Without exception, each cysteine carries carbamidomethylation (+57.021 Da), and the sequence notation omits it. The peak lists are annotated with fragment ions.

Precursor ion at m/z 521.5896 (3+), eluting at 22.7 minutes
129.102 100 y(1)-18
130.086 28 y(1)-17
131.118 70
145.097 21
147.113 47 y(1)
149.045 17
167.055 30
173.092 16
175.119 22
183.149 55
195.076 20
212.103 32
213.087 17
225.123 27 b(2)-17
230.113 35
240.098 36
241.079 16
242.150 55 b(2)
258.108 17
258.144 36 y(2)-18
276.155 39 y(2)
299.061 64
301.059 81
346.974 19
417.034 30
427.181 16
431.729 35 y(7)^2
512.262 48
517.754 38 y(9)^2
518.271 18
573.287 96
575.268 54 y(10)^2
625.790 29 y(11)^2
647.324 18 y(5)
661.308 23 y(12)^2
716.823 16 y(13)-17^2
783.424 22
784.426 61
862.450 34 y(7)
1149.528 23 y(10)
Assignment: LQATN(deam)GDSKELEEK
Assignment confidence: 99%
Mods: deamidation on N5
Formula: C64H107N17O28
Calculated monoisotopic mass: 1561.7471 Da
Precursor mass error: -0.1 ppm
Intensity explained: 41%
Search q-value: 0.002
Taxon: Moorella thermoacetica
Order not shown by the fragments: L1-Q2, G6-D7, S8-K9, E10-E12

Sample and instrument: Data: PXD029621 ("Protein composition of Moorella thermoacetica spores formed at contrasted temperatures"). This one is from Moorella thermoacetica ATCC 39073. Recorded for this sample: strain: ATCC 39073; material: spores; treatment: sporulation at 55 °C; medium: meat liver agar; extract: total spore protein extract. Proteins were proteolysed with trypsin. Spectra were recorded on Exactive Plus using HCD fragmentation.